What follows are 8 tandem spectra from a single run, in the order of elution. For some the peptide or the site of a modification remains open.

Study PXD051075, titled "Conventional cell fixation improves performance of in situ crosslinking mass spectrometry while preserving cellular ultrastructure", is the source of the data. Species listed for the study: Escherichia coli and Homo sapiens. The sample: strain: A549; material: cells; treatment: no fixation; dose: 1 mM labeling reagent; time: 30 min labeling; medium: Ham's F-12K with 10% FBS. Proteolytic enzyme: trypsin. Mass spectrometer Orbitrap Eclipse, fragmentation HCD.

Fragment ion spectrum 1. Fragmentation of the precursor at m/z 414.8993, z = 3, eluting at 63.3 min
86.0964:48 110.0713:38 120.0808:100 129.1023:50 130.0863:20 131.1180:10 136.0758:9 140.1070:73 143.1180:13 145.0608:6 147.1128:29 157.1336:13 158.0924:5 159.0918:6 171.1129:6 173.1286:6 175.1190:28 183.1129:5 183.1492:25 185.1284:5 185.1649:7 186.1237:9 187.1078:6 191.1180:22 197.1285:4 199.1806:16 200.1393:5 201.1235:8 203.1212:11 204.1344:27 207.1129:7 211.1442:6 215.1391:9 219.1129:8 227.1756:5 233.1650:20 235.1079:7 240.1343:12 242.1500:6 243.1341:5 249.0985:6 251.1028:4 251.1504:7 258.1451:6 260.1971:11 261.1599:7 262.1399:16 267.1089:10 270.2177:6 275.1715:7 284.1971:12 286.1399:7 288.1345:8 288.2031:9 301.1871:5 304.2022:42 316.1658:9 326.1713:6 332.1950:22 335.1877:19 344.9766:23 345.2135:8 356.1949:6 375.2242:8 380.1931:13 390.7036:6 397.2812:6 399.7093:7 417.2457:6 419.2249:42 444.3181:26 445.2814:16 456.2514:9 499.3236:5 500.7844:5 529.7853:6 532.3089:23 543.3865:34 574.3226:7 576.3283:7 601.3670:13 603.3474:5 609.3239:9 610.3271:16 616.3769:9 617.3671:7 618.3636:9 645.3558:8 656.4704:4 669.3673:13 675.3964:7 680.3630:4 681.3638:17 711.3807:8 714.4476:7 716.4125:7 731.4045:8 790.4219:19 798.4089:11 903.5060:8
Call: K(prop)FLEHLSGAGK
Reliability: 65%
Alternative assignments: (prop)-KFLEHLSGAGK [25%]
Precursor neutral mass: 1241.676 Da
Peak labels (top candidate): Imm-L/I at 86.0964 | Imm-H at 110.0713 | Imm-F at 120.0808 | y1-H2O at 129.1023 | y1-NH3 at 130.0863 | y1 at 147.1128 | a1 at 157.1336 | y2-H2O at 186.1237 | y2-NH3 at 187.1078 | y2 at 204.1344 | y3-NH3 at 258.1451 | y3 at 275.1715 | a2 at 304.2022 | b2 at 332.1950 | y7²⁺ at 335.1877 | b5²⁺ at 356.1949 | int(LEH) at 380.1931 | y8-H2O²⁺ at 390.7036 | y8²⁺ at 399.7093 | y5 at 419.2249 | b3 at 445.2814 | b7²⁺ at 456.2514 | y10²⁺ at 529.7853 | y6 at 532.3089 | b4 at 574.3226 | y7 at 669.3673 | b5 at 711.3807 | y8 at 798.4089

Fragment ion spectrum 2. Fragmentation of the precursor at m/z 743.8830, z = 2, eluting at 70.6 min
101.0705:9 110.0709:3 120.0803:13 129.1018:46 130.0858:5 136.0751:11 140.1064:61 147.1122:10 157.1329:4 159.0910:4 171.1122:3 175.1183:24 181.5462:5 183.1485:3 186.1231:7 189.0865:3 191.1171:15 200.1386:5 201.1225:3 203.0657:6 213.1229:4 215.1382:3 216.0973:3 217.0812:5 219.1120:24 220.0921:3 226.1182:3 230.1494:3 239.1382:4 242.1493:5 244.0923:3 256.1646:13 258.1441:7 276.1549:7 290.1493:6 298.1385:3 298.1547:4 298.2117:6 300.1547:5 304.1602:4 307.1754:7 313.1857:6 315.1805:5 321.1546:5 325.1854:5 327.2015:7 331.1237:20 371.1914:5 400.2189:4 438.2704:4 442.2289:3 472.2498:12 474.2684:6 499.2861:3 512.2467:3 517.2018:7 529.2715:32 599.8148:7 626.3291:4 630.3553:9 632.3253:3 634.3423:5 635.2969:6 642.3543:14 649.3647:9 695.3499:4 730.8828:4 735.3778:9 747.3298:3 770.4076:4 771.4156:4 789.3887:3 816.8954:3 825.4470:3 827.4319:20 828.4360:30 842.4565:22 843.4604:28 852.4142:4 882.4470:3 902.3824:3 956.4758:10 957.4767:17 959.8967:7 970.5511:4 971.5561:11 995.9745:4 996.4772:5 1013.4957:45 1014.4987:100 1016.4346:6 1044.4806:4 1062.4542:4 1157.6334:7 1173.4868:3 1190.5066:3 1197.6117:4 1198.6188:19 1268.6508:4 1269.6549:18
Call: FAAK(prop)GEGQLGPAER
Reliability: 90%
Calculated monoisotopic mass: 1485.7576 Da
Precursor neutral mass: 1485.751 Da
Peak labels: Imm-Q at 101.0705 | Imm-F at 120.0803 | y1 at 175.1183 | a2 at 191.1171 | b2 at 219.1120 | int(GPA) at 226.1182 | int(GEG) at 244.0923 | b3 at 290.1493 | int(PAE) at 298.1385 | y2 at 304.1602 | int(AK(prop)G) at 313.1857 | int(AAK(prop)) at 327.2015 | int(K(prop)GE) at 371.1914 | int(AK(prop)GE) at 442.2289 | y4 at 472.2498 | b4 at 474.2684 | y5-NH3 at 512.2467 | y5 at 529.2715 | y6 at 642.3543 | y7 at 770.4076 | y8 at 827.4319 | y9 at 956.4758 | y10-NH3 at 996.4772 | y10 at 1013.4957 | y11 at 1197.6117 | y12 at 1268.6508

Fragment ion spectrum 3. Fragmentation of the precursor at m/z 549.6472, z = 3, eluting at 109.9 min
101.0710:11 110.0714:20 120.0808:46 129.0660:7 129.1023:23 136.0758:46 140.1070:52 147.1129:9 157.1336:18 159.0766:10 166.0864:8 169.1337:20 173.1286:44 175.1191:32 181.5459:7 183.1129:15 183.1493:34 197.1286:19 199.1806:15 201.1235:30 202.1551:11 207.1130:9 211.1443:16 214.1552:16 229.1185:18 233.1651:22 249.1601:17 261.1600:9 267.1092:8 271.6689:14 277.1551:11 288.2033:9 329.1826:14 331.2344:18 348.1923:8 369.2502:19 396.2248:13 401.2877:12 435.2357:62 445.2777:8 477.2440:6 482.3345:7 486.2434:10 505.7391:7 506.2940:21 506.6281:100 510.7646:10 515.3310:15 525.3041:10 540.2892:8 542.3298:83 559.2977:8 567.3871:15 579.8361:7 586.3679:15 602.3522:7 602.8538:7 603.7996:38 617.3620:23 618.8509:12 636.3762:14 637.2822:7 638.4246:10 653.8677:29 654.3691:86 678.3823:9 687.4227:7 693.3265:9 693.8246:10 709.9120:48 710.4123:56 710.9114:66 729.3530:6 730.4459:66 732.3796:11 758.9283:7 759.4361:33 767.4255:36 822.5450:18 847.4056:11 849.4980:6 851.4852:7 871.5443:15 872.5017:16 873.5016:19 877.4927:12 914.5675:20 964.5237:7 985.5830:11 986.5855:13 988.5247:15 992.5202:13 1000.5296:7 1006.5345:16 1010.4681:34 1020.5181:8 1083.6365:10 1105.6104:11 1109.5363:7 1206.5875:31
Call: LDFLRPYTVPNK(prop)K
Reliability: 85%
Calculated monoisotopic mass: 1645.9192 Da
Precursor neutral mass: 1645.920 Da
Peak labels: Imm-F at 120.0808 | y1-H2O at 129.1023 | Imm-Y at 136.0758 | y1 at 147.1129 | a2 at 201.1235 | b2 at 229.1185 | y4²⁺ at 271.6689 | y2 at 331.2344 | a3 at 348.1923 | int(PNK(prop)) at 396.2248 | y3 at 445.2777 | y4-NH3 at 525.3041 | y4 at 542.3298 | y9²⁺ at 579.8361 | y10²⁺ at 636.3762 | y11²⁺ at 709.9120 | y11²⁺ isotope at 710.4123 | y11²⁺ 2nd isotope at 710.9114 | y12²⁺ at 767.4255 | b8-H2O at 988.5247 | b8 at 1006.5345 | b9 at 1105.6104

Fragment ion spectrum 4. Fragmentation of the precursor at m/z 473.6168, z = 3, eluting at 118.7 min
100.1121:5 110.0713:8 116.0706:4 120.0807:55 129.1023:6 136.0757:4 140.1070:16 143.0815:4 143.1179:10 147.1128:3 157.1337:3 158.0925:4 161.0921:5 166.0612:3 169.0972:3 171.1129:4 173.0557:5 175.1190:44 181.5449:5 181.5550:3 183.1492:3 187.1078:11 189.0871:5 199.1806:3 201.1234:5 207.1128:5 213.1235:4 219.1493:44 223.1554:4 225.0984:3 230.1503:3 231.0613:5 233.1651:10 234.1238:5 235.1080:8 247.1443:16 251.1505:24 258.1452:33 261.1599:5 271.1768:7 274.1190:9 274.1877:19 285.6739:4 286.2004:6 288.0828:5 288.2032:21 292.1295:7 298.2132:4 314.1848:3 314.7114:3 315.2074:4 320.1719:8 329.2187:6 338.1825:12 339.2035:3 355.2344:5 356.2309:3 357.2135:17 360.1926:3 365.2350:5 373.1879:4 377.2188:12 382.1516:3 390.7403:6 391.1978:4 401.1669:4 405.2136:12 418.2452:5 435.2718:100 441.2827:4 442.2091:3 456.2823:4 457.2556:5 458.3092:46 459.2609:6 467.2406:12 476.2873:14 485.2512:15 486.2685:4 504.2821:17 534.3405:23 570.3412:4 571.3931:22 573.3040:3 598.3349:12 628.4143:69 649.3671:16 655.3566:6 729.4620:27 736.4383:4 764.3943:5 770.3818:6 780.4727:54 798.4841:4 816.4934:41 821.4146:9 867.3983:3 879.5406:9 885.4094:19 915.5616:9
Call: VFSGLVSTGLK(prop)VR
Reliability: 90%
Calculated monoisotopic mass: 1417.8293 Da
Precursor neutral mass: 1417.829 Da
Peak labels: Imm-F at 120.0807 | int(GL-CO) at 143.1179 | y1-NH3 at 158.0925 | int(ST-CO) at 161.0921 | int(VS-H2O) at 169.0972 | int(GL) at 171.1129 | y1 at 175.1190 | int(VS) at 187.1078 | int(ST) at 189.0871 | int(FS-CO) at 207.1128 | a2 at 219.1493 | int(FS) at 235.1080 | b2 at 247.1443 | int(SGL) at 258.1452 | int(FSG-H2O) at 274.1190 | y2 at 274.1877 | y4²⁺ at 286.2004 | int(FSG) at 292.1295 | int(LK(prop)) at 298.2132 | y5²⁺ at 314.7114 | int(GLK(prop)) at 355.2344 | y6-H2O²⁺ at 356.2309 | int(SGLV) at 357.2135 | y6²⁺ at 365.2350 | b4-H2O at 373.1879 | b4 at 391.1978 | int(FSGL) at 405.2136 | y3-NH3 at 441.2827 | int(TGLK(prop)) at 456.2823 | y3 at 458.3092 | a5 at 476.2873 | b5-H2O at 486.2685 | b5 at 504.2821 | y4 at 571.3931 | y5 at 628.4143 | y6 at 729.4620 | y7-H2O at 798.4841 | y7 at 816.4934 | y8 at 915.5616

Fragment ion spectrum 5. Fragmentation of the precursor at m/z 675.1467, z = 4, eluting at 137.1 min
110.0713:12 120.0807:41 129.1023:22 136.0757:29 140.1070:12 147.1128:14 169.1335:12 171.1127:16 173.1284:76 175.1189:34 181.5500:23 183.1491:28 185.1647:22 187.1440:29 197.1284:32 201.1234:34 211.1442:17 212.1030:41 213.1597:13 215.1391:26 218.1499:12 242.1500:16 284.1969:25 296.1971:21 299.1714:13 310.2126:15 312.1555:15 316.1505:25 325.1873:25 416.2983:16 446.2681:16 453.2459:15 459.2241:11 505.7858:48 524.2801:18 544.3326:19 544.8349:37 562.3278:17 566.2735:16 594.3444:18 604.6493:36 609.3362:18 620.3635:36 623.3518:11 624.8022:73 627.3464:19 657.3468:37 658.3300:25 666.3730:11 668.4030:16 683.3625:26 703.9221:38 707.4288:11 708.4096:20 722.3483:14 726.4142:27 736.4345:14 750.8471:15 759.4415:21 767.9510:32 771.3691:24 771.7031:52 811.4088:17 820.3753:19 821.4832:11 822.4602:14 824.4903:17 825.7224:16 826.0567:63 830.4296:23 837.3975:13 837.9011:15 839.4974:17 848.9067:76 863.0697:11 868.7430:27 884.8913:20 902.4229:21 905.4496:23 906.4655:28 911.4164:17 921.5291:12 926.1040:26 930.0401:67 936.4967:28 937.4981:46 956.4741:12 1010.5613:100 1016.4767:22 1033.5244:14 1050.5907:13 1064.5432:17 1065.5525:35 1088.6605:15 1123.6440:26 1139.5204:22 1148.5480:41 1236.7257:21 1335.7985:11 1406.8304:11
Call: VTIAQGGVLPNIQAVLLPK(prop)KTESHK
Reliability: 45%
Alternative assignments: VTIAQGGVLPNIQAVLLPKK(prop)TESHK [40%]
Precursor neutral mass: 2696.558 Da
Peak labels (top candidate): Imm-H at 110.0713 | y1-H2O at 129.1023 | y1 at 147.1128 | a2 at 173.1284 | b2 at 201.1234 | int(AVL) at 284.1969 | b3-H2O at 296.1971 | int(QAV) at 299.1714 | int(VLP) at 310.2126 | int(LPN) at 325.1873 | int(PNIQ) at 453.2459 | y8²⁺ at 505.7858 | int(PNIQA) at 524.2801 | y9²⁺ at 562.3278 | b7-H2O at 609.3362 | y16³⁺ at 620.3635 | int(PNIQAV) at 623.3518 | b7 at 627.3464 | y11²⁺ at 668.4030 | y12²⁺ at 703.9221 | b8-H2O at 708.4096 | b8 at 726.4142 | y13-NH3²⁺ at 759.4415 | y13²⁺ at 767.9510 | b9-H2O at 821.4832 | y14²⁺ at 824.4903 | b9 at 839.4974 | y16-NH3²⁺ at 921.5291 | y16²⁺ at 930.0401 | y8 at 1010.5613 | b11 at 1050.5907 | y9 at 1123.6440 | y10 at 1236.7257 | y11 at 1335.7985 | y12 at 1406.8304

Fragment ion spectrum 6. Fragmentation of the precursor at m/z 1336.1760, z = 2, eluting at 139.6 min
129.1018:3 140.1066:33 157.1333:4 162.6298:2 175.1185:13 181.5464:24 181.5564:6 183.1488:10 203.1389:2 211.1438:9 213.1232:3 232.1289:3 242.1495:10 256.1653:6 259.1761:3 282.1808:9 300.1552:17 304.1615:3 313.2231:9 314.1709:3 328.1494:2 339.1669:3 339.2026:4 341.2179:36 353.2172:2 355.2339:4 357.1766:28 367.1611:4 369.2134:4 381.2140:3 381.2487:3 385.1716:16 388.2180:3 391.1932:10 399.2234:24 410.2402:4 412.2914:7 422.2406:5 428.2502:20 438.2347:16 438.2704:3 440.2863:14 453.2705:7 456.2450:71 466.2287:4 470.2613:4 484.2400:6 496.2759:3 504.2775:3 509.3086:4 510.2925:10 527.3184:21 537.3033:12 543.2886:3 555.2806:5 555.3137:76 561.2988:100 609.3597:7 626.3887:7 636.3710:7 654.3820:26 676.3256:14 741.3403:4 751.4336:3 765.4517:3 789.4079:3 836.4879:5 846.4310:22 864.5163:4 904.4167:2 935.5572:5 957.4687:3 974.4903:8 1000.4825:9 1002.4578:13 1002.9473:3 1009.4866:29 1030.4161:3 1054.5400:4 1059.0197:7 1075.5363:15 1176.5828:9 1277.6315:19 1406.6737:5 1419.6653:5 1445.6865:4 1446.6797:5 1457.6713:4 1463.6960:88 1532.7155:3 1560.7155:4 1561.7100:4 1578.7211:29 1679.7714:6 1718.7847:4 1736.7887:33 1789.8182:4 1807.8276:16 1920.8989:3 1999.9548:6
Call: VDK(prop)GVVPLAGTDGETTTQGLDGLSER
Reliability: 90%
Calculated monoisotopic mass: 2670.3348 Da
Precursor neutral mass: 2670.337 Da
Peak labels: y1 at 175.1185 | int(PL-CO) at 183.1488 | int(PL) at 211.1438 | int(K(prop)G) at 242.1495 | int(GVV) at 256.1653 | int(PLA) at 282.1808 | int(DK(prop)) at 300.1552 | y2 at 304.1615 | int(PLAG) at 339.2026 | int(K(prop)GV) at 341.2179 | int(GVVP) at 353.2172 | int(DK(prop)G) at 357.1766 | b3-H2O at 381.2140 | int(VPLA) at 381.2487 | y3 at 391.1932 | b3 at 399.2234 | a4 at 428.2502 | b4-H2O at 438.2347 | int(K(prop)GVV) at 440.2863 | b4 at 456.2450 | y4 at 504.2775 | a5 at 527.3184 | b5-H2O at 537.3033 | y5-H2O at 543.2886 | int(PLAGTD) at 555.2806 | b5 at 555.3137 | y5 at 561.2988 | a6 at 626.3887 | b6-H2O at 636.3710 | b6 at 654.3820 | y6 at 676.3256 | b7 at 751.4336 | y7 at 789.4079 | y8 at 846.4310 | b8 at 864.5163 | y18²⁺ at 904.4167 | b9 at 935.5572 | y9-NH3 at 957.4687 | y9 at 974.4903 | y20-H2O²⁺ at 1000.4825 | y20²⁺ at 1009.4866 | y21²⁺ at 1059.0197 | y10 at 1075.5363 | y11 at 1176.5828 | y12 at 1277.6315 | y13 at 1406.6737 | y14-H2O at 1445.6865 | y14-NH3 at 1446.6797 | y14 at 1463.6960 | y15-H2O at 1560.7155 | y15-NH3 at 1561.7100 | y15 at 1578.7211 | y16 at 1679.7714 | y17-H2O at 1718.7847 | y17 at 1736.7887 | y18-H2O at 1789.8182 | y18 at 1807.8276 | y19 at 1920.8989 | y20-H2O at 1999.9548

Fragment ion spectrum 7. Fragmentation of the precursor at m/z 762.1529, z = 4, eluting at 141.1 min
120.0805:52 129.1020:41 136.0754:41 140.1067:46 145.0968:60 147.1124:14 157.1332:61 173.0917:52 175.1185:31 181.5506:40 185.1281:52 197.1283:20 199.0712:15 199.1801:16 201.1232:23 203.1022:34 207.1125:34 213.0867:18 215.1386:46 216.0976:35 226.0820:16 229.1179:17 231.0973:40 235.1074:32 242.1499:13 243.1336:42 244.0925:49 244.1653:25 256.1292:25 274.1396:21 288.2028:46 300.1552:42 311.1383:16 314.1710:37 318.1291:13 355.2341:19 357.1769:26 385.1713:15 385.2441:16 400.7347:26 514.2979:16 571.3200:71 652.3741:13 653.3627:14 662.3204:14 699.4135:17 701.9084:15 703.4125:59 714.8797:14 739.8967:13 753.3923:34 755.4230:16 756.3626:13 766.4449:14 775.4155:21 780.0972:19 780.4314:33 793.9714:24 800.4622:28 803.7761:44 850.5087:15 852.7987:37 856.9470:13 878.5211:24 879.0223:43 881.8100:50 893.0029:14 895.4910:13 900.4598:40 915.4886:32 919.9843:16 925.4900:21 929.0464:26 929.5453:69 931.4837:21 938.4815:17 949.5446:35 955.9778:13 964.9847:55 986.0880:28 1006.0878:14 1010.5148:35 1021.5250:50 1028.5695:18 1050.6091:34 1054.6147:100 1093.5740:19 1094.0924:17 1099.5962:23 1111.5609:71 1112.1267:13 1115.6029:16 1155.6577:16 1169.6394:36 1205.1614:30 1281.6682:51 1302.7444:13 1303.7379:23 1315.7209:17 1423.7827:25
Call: TATESFAS(fo)DPILYRPVAVALDTKGPEIR
Reliability: 85%
Calculated monoisotopic mass: 3044.5819 Da
Precursor neutral mass: 3044.582 Da
Peak labels: Imm-F at 120.0805 | Imm-Y at 136.0754 | a2 at 145.0968 | b2 at 173.0917 | y1 at 175.1185 | int(AVA) at 242.1499 | b3-H2O at 256.1292 | b3 at 274.1396 | y2 at 288.2028 | int(ALD) at 300.1552 | int(TES) at 318.1291 | int(AVAL) at 355.2341 | b4-H2O at 385.1713 | y7²⁺ at 400.7347 | y4 at 514.2979 | y5 at 571.3200 | y6 at 699.4135 | y19³⁺ at 703.4125 | y21³⁺ at 780.0972 | y21³⁺ isotope at 780.4314 | y7 at 800.4622 | y22³⁺ at 803.7761 | y23³⁺ at 852.7987 | y24³⁺ at 881.8100 | y16²⁺ at 893.0029 | y8 at 915.4886 | y17²⁺ at 949.5446 | b18-H2O²⁺ at 964.9847 | y18²⁺ at 1006.0878 | y9 at 1028.5695 | y19²⁺ at 1054.6147 | y20²⁺ at 1112.1267 | y21²⁺ at 1169.6394 | y22²⁺ at 1205.1614

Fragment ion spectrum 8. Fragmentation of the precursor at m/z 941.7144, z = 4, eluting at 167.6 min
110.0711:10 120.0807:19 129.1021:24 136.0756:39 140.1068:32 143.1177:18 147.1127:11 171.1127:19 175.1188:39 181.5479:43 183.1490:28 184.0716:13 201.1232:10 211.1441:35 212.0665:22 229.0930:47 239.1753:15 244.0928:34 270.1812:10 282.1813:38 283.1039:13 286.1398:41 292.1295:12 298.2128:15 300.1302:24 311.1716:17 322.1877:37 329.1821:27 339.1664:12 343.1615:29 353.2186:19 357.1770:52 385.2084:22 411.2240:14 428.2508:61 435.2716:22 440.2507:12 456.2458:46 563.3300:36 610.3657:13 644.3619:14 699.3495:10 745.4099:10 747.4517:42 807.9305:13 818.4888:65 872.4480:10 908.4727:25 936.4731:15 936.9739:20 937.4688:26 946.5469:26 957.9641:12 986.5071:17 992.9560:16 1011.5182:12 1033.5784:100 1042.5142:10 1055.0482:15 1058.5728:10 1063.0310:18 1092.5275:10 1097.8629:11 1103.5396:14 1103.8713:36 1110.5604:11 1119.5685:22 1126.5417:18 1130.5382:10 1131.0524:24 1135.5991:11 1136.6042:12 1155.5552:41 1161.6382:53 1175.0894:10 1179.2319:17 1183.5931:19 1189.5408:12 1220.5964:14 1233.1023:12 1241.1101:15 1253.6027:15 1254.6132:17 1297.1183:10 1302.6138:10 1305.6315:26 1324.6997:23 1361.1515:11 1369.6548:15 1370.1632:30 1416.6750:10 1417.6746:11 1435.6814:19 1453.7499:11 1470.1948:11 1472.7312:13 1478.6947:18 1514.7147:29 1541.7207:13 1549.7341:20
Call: VADGLPLAASMQEDEQSGRDLQQYQSQAK(prop)QLFR
Reliability: 90%
Calculated monoisotopic mass: 3762.8272 Da
Precursor neutral mass: 3762.828 Da
Peak labels: Imm-F at 120.0807 | Imm-Y at 136.0756 | a2 at 143.1177 | b2 at 171.1127 | y1 at 175.1188 | int(LP-CO) at 183.1490 | int(LP) at 211.1441 | int(ADG) at 244.0928 | int(PLA) at 282.1813 | b3 at 286.1398 | int(QY) at 292.1295 | y2 at 322.1877 | b4 at 343.1615 | int(PLAA) at 353.2186 | int(DLQ) at 357.1770 | a5 at 428.2508 | y3 at 435.2716 | int(PLAAS) at 440.2507 | b5 at 456.2458 | y4 at 563.3300 | y5 at 747.4517 | y6 at 818.4888 | y7 at 946.5469 | y8 at 1033.5784 | y17²⁺ at 1055.0482 | y28³⁺ at 1103.5396 | y28³⁺ isotope at 1103.8713 | y18-NH3²⁺ at 1110.5604 | y9 at 1161.6382 | y19-NH3²⁺ at 1175.0894 | y19²⁺ at 1183.5931 | y20²⁺ at 1241.1101 | y21-NH3²⁺ at 1297.1183 | y21²⁺ at 1305.6315 | y10 at 1324.6997 | y22-NH3²⁺ at 1361.1515 | y22²⁺ at 1369.6548 | y22²⁺ isotope at 1370.1632 | y24-NH3²⁺ at 1470.1948 | y24²⁺ at 1478.6947 | y26²⁺ at 1549.7341